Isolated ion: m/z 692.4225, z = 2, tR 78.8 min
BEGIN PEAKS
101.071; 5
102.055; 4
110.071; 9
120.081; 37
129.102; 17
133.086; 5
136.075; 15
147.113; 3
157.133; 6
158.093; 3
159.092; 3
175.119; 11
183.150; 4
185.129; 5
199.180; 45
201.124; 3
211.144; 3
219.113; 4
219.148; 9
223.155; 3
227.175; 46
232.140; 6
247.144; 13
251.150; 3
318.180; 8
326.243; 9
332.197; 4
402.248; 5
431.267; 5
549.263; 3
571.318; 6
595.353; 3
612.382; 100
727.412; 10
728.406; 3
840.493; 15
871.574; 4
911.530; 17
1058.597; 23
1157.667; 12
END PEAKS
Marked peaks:
175.119  y1 +R
232.140  y2 +G
402.248  y4 +GL
612.382  y6 +PL
727.412  y7 +D
840.493  y8 +L
911.530  y9 +A
1058.597  y10 +F
1157.667  y11 +V
227.175  b2 +LI
326.243  b3 +V
158.093  y1-NH3
595.353  y6-NH3
199.180  a2
157.133  int. AL-CO
183.150  int. PL-CO
185.129  int. AL
211.144  int. PL
219.113  int. FA
219.148  int. VF-CO
247.144  int. VF
318.180  int. VFA
332.197  int. FAL
431.267  int. IVFA
120.081  Imm-F
Candidate sequences:
* LIVFALDPLGLGR (prob. 99%)
Modifications: none | Calculated mass: 1382.8286 Da | Protein: Seipin (Seipin, Q9V3X4) | Location: 7-19 | Organism: Drosophila melanogaster | Order not fixed by the main ion series: P8-L9, G10-L11

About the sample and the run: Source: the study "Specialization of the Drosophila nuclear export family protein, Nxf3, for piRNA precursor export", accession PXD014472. The sample was obtained from Drosophila melanogaster. Sample conditions: strain: w1118; material: ovary; genotype: wild type (control); time: 3-5 days old; treatment: Nxf3 immunoprecipitation; extract: anti-Nxf3 immunoprecipitate, on-bead trypsin digest. The proteins had been digested by trypsin. Instrument: Q Exactive HF; fragmentation: HCD.